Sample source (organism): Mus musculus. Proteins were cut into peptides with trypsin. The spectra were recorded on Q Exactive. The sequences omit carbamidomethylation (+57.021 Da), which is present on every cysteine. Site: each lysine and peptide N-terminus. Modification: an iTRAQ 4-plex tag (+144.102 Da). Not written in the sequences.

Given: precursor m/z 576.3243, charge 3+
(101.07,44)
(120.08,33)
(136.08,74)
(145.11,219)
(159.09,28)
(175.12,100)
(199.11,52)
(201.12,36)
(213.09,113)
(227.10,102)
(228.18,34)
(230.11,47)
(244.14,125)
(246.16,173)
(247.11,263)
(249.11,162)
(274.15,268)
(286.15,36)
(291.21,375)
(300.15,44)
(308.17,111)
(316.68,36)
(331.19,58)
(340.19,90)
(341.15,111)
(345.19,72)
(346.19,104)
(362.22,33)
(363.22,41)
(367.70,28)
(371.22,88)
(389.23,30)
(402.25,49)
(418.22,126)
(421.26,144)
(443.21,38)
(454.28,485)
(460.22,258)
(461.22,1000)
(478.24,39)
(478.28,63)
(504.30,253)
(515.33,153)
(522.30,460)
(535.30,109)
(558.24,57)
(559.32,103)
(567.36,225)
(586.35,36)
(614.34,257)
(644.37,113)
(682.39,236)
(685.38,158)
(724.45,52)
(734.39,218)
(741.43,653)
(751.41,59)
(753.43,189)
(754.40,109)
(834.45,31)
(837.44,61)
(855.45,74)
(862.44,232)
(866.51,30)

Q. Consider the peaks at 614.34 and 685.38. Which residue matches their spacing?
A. Peak-to-peak difference 71.04; matches alanine (A), residue mass 71.04.

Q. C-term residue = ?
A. Arginine (R)

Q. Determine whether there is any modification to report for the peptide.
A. No modification to report.

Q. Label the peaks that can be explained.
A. {"175.12": "y1 +R", "402.25": "y3 +VQ", "515.33": "y4 +L", "644.37": "y5 +E", "741.43": "y6 +P", "371.22": "y6^2", "478.28": "y8^2 +TL", "331.19": "b1 +W", "418.22": "b2 +S", "614.34": "b4 +PV", "685.38": "b5 +A", "286.15": "y2-NH3", "362.22": "y6-H2O^2", "754.40": "b6-H2O", "855.45": "b7-H2O", "586.35": "a4", "340.19": "int(LPE)", "101.07": "imm. Q", "159.09": "imm. W", "145.11": "whole tag"}

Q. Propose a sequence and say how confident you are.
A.
1. WSPVASTLPELVQR, probability 0.99

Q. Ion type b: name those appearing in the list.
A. b1, b2, b4 and b5.

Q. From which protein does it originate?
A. Dynactin subunit 2 (Dctn2, Q99KJ8), residues 320 to 333.